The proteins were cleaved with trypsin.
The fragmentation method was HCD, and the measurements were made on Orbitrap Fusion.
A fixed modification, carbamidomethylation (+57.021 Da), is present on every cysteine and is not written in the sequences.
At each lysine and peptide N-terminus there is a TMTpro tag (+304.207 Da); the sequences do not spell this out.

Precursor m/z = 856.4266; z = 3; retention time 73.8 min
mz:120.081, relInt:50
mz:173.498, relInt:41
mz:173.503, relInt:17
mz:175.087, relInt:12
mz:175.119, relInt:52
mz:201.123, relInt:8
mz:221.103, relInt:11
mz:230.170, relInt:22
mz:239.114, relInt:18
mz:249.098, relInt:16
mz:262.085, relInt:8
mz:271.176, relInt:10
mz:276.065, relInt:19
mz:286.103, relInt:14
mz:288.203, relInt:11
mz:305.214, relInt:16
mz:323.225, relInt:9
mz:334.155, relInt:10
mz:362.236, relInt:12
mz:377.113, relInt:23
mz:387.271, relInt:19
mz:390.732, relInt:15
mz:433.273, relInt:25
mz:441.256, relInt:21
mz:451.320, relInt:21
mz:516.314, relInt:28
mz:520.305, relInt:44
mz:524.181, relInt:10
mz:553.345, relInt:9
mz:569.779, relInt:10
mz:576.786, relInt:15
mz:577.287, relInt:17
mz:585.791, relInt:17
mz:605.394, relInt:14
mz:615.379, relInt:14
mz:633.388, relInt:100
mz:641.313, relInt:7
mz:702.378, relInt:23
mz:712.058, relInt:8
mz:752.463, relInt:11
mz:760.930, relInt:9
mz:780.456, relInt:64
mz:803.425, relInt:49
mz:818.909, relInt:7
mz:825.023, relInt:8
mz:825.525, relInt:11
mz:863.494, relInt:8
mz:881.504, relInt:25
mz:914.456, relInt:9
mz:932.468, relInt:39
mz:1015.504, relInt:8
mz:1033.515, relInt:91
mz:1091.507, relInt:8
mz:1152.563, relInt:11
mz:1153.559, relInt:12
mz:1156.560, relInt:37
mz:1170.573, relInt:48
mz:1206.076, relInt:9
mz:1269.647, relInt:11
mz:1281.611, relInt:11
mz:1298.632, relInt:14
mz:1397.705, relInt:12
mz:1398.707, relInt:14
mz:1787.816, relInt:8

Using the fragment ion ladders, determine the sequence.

Taking the precursor at m/z 856.4266 with its charge of 3+, we get a neutral mass of 2566.258 Da.

From a start of water plus a proton (19.018), the y ions read from the C-terminal end:
y1 175.119: +156.101 = R
y2 288.203: +113.084 = L/I
y3 387.271: +99.068 = V
y4 516.314: +129.043 = E
y ion 702.378: +186.064 = possibly W, or A + D, or E + G (order not shown)
y ion 803.425: +101.047 = T
y ion 932.468: +129.043 = E
y ion 1033.515: +101.047 = T
y ion 1170.573: +137.058 = H
y ion 1298.632: +128.059 = Q
y ion 1787.816: +489.184 = a gap, left open
Last y -> MH+ (whole peptide): 779.45 = a gap, left open

Reading from the N-terminal end, the b series starts at a proton (1.007):
b1 362.236: +361.229 = G with the terminal +304.21
b2 433.273: +71.037 = A
b3 520.305: +87.032 = S
b4 633.388: +113.083 = L/I
b5 780.456: +147.068 = F
b6 881.504: +101.048 = T
b8 1156.560: +275.056 = possibly C(+57.02) + D (order not shown)
b9 1269.647: +113.087 = L/I
b10 1397.705: +128.058 = Q

Together the steps give GASLFT<275.056>LQHTET<186.064>EVLR, with each open stretch written as its mass. Each L may be isoleucine.

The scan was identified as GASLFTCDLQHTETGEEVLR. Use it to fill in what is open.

275.056 = C(cam)D (calculated 275.058)
186.064 = GE (calculated 186.064)
Its calculated mass is 2566.266 Da, and the precursor gives 2566.258.

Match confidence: 0.99
Labelled peaks: y1 = 175.119, y2 = 288.203, y3 = 387.271, y4 = 516.314, y6 = 702.378, y7 = 803.425, y8 = 932.468, y9 = 1033.515, y10 = 1170.573, y10^2 = 585.791, y11 = 1298.632, y15 = 1787.816, b1 = 362.236, b2 = 433.273, b3 = 520.305, b4 = 633.388, b5 = 780.456, b6 = 881.504, b8 = 1156.560, b9 = 1269.647, b10 = 1397.705, y2-NH3 = 271.176, y8-H2O = 914.456, y9-H2O = 1015.504, y10-H2O = 1152.563, y10-H2O^2 = 576.786, y11-NH3 = 1281.611, b4-H2O = 615.379, b6-H2O = 863.494, a4 = 605.394, a5 = 752.463, int SL = 201.123, int HT-H2O = 221.103, int HT = 239.114, int TC = 262.085, int CD = 276.065, int TCD = 377.113, int FTCD = 524.181, imm. F = 120.081, intact tag = 305.214, y10-H2O^2 13C = 577.287, y10-H2O 13C = 1153.559, b10 13C = 1398.707